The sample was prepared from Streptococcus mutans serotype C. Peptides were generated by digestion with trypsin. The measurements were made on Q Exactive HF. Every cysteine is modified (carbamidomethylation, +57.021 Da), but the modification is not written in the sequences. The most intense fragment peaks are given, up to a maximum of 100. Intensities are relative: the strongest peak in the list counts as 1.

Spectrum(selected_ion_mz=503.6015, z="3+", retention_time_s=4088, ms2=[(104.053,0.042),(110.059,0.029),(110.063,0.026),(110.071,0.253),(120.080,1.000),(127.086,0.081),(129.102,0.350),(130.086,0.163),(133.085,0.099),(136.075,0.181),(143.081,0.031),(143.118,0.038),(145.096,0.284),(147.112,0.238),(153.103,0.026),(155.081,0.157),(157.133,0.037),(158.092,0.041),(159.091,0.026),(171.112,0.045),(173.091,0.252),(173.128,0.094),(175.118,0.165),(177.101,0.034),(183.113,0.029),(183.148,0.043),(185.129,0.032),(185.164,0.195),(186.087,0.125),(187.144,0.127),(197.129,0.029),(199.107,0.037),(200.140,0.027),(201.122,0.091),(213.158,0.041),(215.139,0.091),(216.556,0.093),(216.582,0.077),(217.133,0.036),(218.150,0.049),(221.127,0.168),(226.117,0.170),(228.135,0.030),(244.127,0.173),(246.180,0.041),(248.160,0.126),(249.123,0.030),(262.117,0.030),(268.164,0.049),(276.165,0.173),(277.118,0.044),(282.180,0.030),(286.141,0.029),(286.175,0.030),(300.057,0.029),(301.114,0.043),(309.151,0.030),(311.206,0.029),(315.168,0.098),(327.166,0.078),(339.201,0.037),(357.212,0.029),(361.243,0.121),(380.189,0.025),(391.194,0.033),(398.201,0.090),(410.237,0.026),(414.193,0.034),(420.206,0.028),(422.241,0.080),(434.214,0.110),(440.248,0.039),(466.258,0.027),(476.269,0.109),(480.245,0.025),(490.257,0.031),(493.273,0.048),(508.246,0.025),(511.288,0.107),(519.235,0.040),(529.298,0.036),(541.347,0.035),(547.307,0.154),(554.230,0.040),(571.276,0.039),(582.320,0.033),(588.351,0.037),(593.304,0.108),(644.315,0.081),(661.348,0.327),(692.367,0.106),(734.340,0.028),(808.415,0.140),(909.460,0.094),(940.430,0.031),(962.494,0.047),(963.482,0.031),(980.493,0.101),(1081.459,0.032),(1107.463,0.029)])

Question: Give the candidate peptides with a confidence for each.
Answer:
* ATAATLATFNADLTK (99%)

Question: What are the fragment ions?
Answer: imm(F) (120.080), y1-H2O (129.102), y6 (661.348), a2 (145.096), b2 (173.091), y1 (147.112), b3 (244.127), b3-H2O (226.117), TF-CO internal (221.127), y1-NH3 (130.086), b2-H2O (155.081), y5 (547.307), y7 (808.415), TL-CO internal (187.144), y2 (248.160), NA internal (186.087), y3 (361.243), y4 (476.269), b6-H2O (511.288), y9 (980.493), b4 (315.168), y8 (909.460), TL internal (215.139), b5-H2O (398.201), y6-NH3 (644.315), ATL-H2O internal (268.164), b10 (962.494), NAD internal (301.114), NA-CO internal (158.092), LA-CO internal (157.133), b6 (529.298), b7-H2O (582.320), LA internal (185.129), AA internal (143.081), y9-NH3 (963.482), ATL internal (286.175), FN internal (262.117), TF internal (249.123), AATL internal (357.212), TL-H2O internal (197.129)

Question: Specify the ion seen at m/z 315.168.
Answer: At m/z 315.168 the ion is b4, which denotes the first 4 residues (ATAA), charge 1+.